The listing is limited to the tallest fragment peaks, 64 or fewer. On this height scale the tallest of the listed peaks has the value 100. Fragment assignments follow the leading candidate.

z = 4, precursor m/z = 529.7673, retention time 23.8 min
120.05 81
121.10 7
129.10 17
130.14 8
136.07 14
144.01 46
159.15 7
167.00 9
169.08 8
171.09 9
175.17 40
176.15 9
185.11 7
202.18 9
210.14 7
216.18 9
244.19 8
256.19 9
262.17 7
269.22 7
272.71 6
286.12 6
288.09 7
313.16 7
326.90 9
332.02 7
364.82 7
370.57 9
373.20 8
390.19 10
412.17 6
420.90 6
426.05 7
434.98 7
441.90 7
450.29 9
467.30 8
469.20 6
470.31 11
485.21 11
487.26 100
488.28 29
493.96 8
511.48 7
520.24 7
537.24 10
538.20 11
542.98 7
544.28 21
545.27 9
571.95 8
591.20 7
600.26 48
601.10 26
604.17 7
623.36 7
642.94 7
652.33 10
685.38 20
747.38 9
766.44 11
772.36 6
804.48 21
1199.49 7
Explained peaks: [(120.05, "F immonium"), (175.17, "y1"), (244.19, "y4²⁺"), (269.22, "b4²⁺"), (286.12, "y2-NH3"), (313.16, "b2"), (326.90, "b5²⁺"), (373.20, "y3-NH3"), (390.19, "y3"), (450.29, "b3"), (469.20, "y4-H2O"), (470.31, "y4-NH3"), (485.21, "b8²⁺"), (487.26, "y4"), (488.28, "y4 M+1"), (520.24, "b4-NH3"), (537.24, "b4"), (542.98, "b9²⁺"), (544.28, "b14³⁺"), (591.20, "b10-H2O²⁺"), (600.26, "b10²⁺ or y5"), (652.33, "b5"), (685.38, "b12²⁺"), (747.38, "y6"), (804.48, "y7"), (1199.49, "b10")]
Peptide call: (cam)-RVHSDSETDDIGFIPSKR
ID confidence: 50%
Also possible: RVH(cam)SDSETDDIGFIPSKR (prob. 25%)
The doubt is over which residue is modified.
Measured neutral mass: 2115.040 Da

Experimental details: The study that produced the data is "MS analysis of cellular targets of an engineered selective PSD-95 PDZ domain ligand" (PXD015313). Species sampled: Rattus norvegicus. The sample: strain: Sprague-Dawley; material: brain lysate pull-down; extract: streptavidin pull-down, in-gel tryptic digest. The peptides result from digestion with trypsin. Instrument = Orbitrap Fusion Lumos; fragmentation = HCD. Low-resolution MS/MS; allow 0.5 m/z on fragment masses.